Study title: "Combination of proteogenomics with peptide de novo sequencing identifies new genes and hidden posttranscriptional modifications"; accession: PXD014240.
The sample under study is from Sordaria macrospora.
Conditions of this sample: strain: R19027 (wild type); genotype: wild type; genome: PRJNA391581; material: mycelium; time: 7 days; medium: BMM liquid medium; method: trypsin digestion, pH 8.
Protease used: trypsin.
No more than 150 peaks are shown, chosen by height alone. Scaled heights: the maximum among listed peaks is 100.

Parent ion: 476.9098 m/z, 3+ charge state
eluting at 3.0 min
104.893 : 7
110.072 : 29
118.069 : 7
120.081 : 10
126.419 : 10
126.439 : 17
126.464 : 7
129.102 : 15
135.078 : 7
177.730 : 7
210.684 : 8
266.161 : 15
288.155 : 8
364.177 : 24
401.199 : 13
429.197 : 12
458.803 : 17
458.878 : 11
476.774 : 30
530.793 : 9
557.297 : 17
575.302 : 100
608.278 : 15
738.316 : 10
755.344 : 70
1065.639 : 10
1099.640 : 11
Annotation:
- y5+, 575.302
- b7+, 755.344
- immonium H, 110.072
- a2+, 129.102
- b6+, 608.278
- y2-H2O+, 266.161
- internal PGHH, 429.197
- immonium F, 120.081
- b7-NH3+, 738.316
- y5++, 288.155
Interpretation: VGGHEQFVPGHHK
Confidence: 0.90
Alternative assignments: -
Modifications: none
Calculated monoisotopic mass: 1427.7058 Da
Precursor mass error: +1.2 ppm
Cleavages seen: 3 of 12
Protein match: t-SNARE coiled-coil homology domain-containing protein (SMACR_07391, A0A8S8ZL40)
Position in protein: 447-459
Organism: Sordaria macrospora